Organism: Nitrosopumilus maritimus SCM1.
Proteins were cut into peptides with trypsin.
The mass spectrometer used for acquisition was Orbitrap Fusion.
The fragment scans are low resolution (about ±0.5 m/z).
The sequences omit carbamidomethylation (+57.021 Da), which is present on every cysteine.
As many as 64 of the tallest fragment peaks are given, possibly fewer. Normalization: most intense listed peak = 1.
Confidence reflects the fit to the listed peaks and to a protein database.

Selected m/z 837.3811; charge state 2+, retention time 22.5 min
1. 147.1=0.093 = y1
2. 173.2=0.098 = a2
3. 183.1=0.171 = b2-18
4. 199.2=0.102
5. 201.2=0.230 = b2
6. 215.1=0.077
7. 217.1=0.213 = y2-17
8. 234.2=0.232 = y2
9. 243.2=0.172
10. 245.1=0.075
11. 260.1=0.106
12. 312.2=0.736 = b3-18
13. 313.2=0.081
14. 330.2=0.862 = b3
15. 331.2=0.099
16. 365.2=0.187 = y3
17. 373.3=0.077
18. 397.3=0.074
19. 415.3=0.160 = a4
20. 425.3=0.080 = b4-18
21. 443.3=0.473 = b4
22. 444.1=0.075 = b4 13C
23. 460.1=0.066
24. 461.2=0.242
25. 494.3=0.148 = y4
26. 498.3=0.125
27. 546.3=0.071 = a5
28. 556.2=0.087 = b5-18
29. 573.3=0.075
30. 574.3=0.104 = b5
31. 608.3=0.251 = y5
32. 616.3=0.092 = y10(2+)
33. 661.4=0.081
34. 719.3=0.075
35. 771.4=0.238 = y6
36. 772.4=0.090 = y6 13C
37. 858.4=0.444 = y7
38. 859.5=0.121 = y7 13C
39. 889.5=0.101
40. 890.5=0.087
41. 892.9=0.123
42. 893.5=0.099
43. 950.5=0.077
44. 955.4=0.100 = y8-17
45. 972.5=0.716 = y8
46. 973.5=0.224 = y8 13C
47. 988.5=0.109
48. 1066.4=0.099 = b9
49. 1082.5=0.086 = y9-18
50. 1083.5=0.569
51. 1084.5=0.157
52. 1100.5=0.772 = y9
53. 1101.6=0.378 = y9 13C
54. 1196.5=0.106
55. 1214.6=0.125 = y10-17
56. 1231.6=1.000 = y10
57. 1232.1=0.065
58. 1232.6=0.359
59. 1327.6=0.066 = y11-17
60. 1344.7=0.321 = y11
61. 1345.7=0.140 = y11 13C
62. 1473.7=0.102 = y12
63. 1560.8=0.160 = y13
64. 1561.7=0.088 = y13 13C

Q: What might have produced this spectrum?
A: ISELMQNSYNEMSK, probability 99%

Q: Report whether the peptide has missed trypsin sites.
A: There are none.